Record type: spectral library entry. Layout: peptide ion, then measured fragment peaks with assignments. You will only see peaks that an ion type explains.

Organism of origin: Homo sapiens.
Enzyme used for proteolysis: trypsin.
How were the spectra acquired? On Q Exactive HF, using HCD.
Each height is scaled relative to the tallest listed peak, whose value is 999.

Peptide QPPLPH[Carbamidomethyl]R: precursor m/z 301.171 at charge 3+
101.07 / 308 <a(1)>; 110.07 / 78 <immonium H>; 175.12 / 399 <y(1)>; 185.10 / 82 <y(2)++>; 208.11 / 260 <b(2)-H2O>;
209.09 / 212 <b(2)-NH3>; 233.63 / 387 <y(3)++>; 290.17 / 70 <y(4)++>; 295.17 / 277 <parent-H2O+++>; 305.16 / 278 <b(3)-H2O>;
369.20 / 257 <y(2)>; 418.24 / 112 <b(4)-H2O>; 449.23 / 72 <y(3)-NH3>; 466.25 / 999 <y(3)>; 579.33 / 71 <y(4)>
Posterior probability: 0.90

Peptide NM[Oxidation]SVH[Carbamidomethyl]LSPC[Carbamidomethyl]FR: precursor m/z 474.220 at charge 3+
110.07 / 197 <immonium H>; 112.09 / 180 <immonium R-NH3>; 120.08 / 507 <immonium F>; 175.12 / 786 <y(1)>; 262.09 / 121 <b(2)>;
290.14 / 396 <y(4)++>; 322.19 / 161 <y(2)>; 363.18 / 145 <internal-SVH[Carbamidomethyl]-H2O>; 381.19 / 198 <internal-SVH[Carbamidomethyl]>; 482.22 / 167 <y(3)>;
487.24 / 396 <y(7)++>; 536.77 / 256 <y(8)++>; 571.28 / 112 <y(9)-H2O++>; 579.27 / 999 <y(4)>; 580.28 / 494 <y(9)++>;
666.30 / 509 <y(5)>; 779.38 / 354 <y(6)>
Posterior probability: 0.90